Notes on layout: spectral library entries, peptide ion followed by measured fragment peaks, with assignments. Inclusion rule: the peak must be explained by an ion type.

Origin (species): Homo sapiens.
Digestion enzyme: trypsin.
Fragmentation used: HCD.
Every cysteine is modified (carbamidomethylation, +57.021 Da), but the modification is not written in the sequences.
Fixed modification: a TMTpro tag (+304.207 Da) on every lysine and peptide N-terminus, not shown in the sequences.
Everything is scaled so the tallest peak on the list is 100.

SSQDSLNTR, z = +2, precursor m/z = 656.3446
158.092 21.0 y(1)-NH3
175.119 61.7 y(1)
259.140 6.8 y(2)-NH3
276.166 6.5 y(2)
305.214 11.4 whole tag
331.125 5.9 internal-SQD
373.182 12.5 y(3)-NH3
390.209 4.9 y(3)
392.246 13.2 b(1)
479.277 6.0 b(2)
503.292 7.0 y(4)
590.323 100.0 y(5)
607.335 5.9 b(3)
647.339 14.3 p-H2O 2+
647.831 4.1 p-NH3 2+
705.349 4.0 y(6)
722.360 33.3 b(4)
791.384 9.1 b(5)-H2O
809.394 19.1 b(5)
920.437 6.7 y(8)
922.476 8.2 b(6)
1036.522 8.3 b(7)
Confidence: very strong